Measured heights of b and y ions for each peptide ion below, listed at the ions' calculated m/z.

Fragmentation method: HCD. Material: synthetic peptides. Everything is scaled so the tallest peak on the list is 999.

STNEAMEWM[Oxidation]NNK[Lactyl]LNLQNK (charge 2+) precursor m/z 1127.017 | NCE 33
147.113 426 y1
261.156 888 y2
389.214 438 y3
432.173 509 b4
502.298 448 y4
616.341 999 y5
729.425 431 y6
929.541 328 y7
1043.584 222 y8
1157.627 347 y9
1304.663 361 y10

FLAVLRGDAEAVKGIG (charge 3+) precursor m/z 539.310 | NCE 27
261.160 230 b2
332.197 60 b3
374.240 60 y4
473.308 20 y5
536.793 20 b10^2
544.349 20 b5
593.333 100 y12^2
642.867 150 y13^2
678.386 999 y14^2
734.928 110 y15^2

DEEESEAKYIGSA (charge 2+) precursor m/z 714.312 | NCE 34
177.087 380 y2
234.108 140 y3
245.077 999 b2
347.193 40 y4
374.119 350 b3
503.162 140 b4
510.256 40 y5
590.194 40 b5
638.351 150 y6
709.388 140 y7
719.237 60 b6
790.274 80 b7
838.430 40 y8
918.369 30 b8
925.463 110 y9
1054.505 40 y10
1081.432 180 b9
1183.548 20 y11
1194.516 40 b10

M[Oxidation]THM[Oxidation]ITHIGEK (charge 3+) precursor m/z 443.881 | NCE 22
147.113 143 y1
249.090 143 b2
442.691 285 b7^2
446.261 285 y4
472.747 143 y8^2
541.277 999 y9^2
583.320 143 y5
591.800 285 y10^2
592.265 571 b10^2

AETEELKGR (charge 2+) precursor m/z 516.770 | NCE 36
175.119 210 y1
201.087 659 b2
232.140 300 y2
301.685 80 y5^2
302.135 90 b3
360.235 340 y3
416.730 509 y7^2
473.319 500 y4
602.362 749 y5
731.405 529 y6
832.452 999 y7

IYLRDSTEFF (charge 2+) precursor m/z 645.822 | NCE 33
166.086 390 y1
277.155 60 b2
313.155 250 y2
546.340 30 b4
661.367 30 b5
748.399 30 b6
849.446 130 b7
901.405 30 y7
978.489 999 b8
1014.489 130 y8
1125.557 170 b9
1177.552 50 y9

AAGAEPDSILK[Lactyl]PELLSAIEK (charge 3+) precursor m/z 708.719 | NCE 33
143.081 81 b2
147.113 220 y1
200.103 221 b3
271.140 68 b4
276.155 110 y2
500.290 258 y9^2
547.309 102 y5
600.348 71 y10^2
660.393 122 y6
773.477 152 y7
812.378 143 b9
902.519 135 y8
925.463 153 b10
999.572 999 y9
1199.688 72 y10
1312.772 77 y11

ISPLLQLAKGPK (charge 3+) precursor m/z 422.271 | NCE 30
147.113 150 y1
201.123 400 b2
244.166 90 y2
298.176 140 b3
301.187 240 y3
371.235 60 y7^2
411.260 100 b4
427.777 260 y8^2
429.282 130 y4
484.319 250 y9^2
500.319 210 y5
524.344 50 b5
532.845 999 y10^2
576.361 340 y11^2
613.403 320 y6
741.462 380 y7
854.546 529 y8
967.630 190 y9

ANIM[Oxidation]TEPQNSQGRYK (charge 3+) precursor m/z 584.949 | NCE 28
147.113 51 y1
186.087 550 b2
299.171 133 b3
369.698 41 y6^2
446.207 61 b4
539.275 601 y9^2
603.797 163 y10^2
651.357 51 y5
654.321 846 y11^2
727.838 999 y12^2
738.389 71 y6
784.380 520 y13^2
841.402 41 y14^2
852.432 61 y7
1077.544 153 y9
1307.634 20 y11

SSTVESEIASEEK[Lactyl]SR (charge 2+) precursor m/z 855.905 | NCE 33
175.071 49 b2
175.119 185 y1
262.151 104 y2
276.119 107 b3
375.187 57 b4
462.267 122 y3
504.230 80 b5
591.310 196 y4
720.352 95 y5
807.384 577 y6
812.389 48 y14^2
833.389 52 b8
878.421 966 y7
991.505 628 y8
1120.548 311 y9
1207.580 999 y10
1336.623 841 y11
1435.691 109 y12

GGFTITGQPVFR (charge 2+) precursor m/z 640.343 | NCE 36
175.119 110 y1
262.119 110 b3
322.187 50 y2
363.166 140 b4
518.309 310 y4
646.367 40 y5
703.389 470 y6
804.436 999 y7
917.520 330 y8
1018.568 140 y9

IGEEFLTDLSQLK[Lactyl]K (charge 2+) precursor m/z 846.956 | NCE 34
147.113 161 y1
171.113 312 b2
300.155 318 b3
347.229 556 y2
429.198 186 b4
460.313 323 y3
576.266 157 b5
588.372 111 y4
675.404 365 y5
689.350 67 b6
788.488 345 y6
903.515 414 y7
905.425 43 b8
1004.562 999 y8
1117.646 595 y9
1264.715 372 y10
1393.757 134 y11
1579.821 112 y13

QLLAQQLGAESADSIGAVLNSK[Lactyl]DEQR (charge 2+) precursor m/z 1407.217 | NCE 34
175.119 599 y1
242.150 405 b2
303.178 507 y2
355.234 453 b3
426.271 218 b4
432.220 509 y3
547.247 263 y4
554.330 261 b5
747.363 179 y5
834.395 333 y6
948.438 557 y7
1061.522 999 y8
1160.591 455 y9
1231.628 232 y10
1288.649 710 y11
1488.765 493 y13
1603.792 225 y14

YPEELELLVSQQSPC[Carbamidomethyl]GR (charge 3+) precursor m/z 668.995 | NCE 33
175.119 159 y1
232.140 117 y2
245.116 150 y4^2
261.123 43 b2
288.632 28 y5^2
392.171 70 y3
489.224 833 y4
519.209 82 b4
576.256 999 y5
632.293 51 b5
704.314 608 y6
761.335 276 b6
832.373 244 y7
874.419 546 b7
919.405 762 y8
987.503 378 b8
1018.473 170 y9
1086.572 52 b9